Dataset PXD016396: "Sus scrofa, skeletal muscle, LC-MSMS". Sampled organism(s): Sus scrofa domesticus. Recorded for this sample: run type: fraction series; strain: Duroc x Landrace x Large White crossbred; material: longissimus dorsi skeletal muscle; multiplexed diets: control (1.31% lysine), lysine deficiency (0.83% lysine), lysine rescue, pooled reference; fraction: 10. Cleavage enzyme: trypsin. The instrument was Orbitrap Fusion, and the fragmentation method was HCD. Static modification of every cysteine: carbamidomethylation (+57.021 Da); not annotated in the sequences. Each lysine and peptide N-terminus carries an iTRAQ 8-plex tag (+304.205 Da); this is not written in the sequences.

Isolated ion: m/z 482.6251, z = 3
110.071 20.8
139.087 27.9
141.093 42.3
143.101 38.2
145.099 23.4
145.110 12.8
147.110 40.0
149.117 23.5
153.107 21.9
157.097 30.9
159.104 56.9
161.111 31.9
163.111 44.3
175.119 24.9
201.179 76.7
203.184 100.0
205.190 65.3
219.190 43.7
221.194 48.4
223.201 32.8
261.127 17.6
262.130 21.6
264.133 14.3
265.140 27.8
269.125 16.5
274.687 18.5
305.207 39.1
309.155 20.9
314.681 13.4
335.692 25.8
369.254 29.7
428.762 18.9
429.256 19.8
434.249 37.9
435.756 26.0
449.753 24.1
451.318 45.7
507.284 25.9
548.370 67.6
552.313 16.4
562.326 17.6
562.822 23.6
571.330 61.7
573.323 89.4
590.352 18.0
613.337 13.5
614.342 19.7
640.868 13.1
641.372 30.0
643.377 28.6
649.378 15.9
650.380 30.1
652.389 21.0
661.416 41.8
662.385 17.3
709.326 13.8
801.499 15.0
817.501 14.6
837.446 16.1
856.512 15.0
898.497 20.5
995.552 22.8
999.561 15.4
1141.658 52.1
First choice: ERPPNPK (very likely)
Mods: only the fixed ones | Chemical formula: C50[13C]14H108N18[15N]2O17 | Monoisotopic mass: 1444.8612 Da | Precursor error: -5.3 ppm | Matched intensity: 22% | Backbone bonds with an ion: 4 of 6 | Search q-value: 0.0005 | Stretches of unproven order: P3-N5
What each peak is: {"573.323": "b2-17", "548.370": "y2", "451.318": "y1", "434.249": "b1", "335.692": "b3-17^2", "449.753": "b5^2", "995.552": "b6", "309.155": "int. PPN", "898.497": "b5", "428.762": "y5^2", "274.687": "y2^2", "590.352": "b2", "856.512": "y5"}